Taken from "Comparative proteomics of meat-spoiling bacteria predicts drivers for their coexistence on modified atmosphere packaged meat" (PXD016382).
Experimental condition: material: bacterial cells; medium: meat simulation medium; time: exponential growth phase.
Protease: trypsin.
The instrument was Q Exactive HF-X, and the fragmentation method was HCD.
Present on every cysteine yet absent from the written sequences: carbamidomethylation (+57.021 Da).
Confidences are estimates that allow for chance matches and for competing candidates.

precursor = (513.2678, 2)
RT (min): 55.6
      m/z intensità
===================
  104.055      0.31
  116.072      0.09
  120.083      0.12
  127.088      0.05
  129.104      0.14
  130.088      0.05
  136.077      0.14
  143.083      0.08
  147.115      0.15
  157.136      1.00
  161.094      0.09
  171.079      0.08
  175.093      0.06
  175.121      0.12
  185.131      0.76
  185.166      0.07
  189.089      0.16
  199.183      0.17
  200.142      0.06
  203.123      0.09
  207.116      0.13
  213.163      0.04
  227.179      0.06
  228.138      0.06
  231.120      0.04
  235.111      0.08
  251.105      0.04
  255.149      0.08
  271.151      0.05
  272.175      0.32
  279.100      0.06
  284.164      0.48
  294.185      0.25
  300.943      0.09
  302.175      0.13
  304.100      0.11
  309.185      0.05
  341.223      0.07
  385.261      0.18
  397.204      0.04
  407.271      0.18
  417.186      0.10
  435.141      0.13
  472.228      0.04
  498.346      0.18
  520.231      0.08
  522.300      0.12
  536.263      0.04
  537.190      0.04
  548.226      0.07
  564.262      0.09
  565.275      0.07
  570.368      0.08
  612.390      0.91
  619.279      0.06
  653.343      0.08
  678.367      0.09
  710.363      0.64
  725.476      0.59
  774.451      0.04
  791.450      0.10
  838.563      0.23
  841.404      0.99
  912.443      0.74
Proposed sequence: IAMGMDLFK
How sure: 99%
Modified residues: none
Elemental formula: C46H76N10O12S2
Theoretical neutral mass: 1024.5086 Da
Explained intensity: 50%
Neutral mass: 1024.521 Da
Matched peaks: {"104.06": "imm(M)", "120.08": "imm(F)", "129.10": "y1-H2O", "130.09": "y1-NH3", "147.12": "y1", "157.14": "a2", "185.13": "b2", "294.19": "y2", "304.10": "internal GMD", "407.27": "y3", "417.19": "internal GMDL", "435.14": "internal MGMD", "522.30": "y4", "653.34": "y5", "710.36": "y6", "841.40": "y7", "912.44": "y8"}
Probable second peptide in the scan: STLINLIPR (2+), giving y1 175.12, b2 189.09, y2 272.18, b3 302.18, y3 385.26, y4 498.35, y5 612.39, y6 725.48, y7 838.56